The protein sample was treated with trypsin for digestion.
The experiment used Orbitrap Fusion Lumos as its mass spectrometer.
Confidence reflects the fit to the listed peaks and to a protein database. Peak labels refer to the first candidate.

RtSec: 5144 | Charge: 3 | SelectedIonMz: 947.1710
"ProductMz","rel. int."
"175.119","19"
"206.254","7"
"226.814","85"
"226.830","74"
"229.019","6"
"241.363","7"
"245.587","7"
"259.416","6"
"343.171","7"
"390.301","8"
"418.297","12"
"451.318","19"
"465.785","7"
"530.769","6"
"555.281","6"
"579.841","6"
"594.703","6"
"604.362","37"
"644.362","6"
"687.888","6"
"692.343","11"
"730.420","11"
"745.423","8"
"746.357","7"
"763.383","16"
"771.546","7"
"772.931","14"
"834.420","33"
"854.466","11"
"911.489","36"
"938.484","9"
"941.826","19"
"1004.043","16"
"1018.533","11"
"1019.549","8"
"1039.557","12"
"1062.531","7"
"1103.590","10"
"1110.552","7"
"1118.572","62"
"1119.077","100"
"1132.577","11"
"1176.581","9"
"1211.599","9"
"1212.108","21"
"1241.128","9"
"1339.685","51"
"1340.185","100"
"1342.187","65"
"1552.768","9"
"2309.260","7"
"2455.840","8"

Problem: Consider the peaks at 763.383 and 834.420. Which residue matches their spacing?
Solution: Delta = 71.037; match: alanine (A) (residue mass 71.037).

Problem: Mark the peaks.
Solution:
- y21(2+) isotope, 1119.08
- y21(2+), 1118.57
- b3, 604.36
- b14(2+), 911.49
- y8, 834.42
- y23(2+) isotope, 1212.11
- y1, 175.12
- y7, 763.38
- b12(2+), 772.93
- b1, 418.30
- y11, 1132.58
- b13(2+), 854.47
- y6, 692.34
- y10, 1018.53
- b15-NH3(2+), 938.48
- y23(2+), 1211.60
- y15, 1552.77
- a1, 390.30
- y7-NH3, 746.36
- y3-NH3, 343.17
- b6(2+), 465.79
- b10(2+), 687.89
- b8(2+), 579.84
- b9(2+), 644.36

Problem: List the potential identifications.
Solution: [TMTpro]-LADIGRVEESLGYNAIAAGFQGQR
ID confidence: near certain, 99%

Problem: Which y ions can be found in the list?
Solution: y1, y6, y7, y8, y10, y11, y15, y21 and y23.

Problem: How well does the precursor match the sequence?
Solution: Computed m/z 947.1722, giving -1.3 ppm error.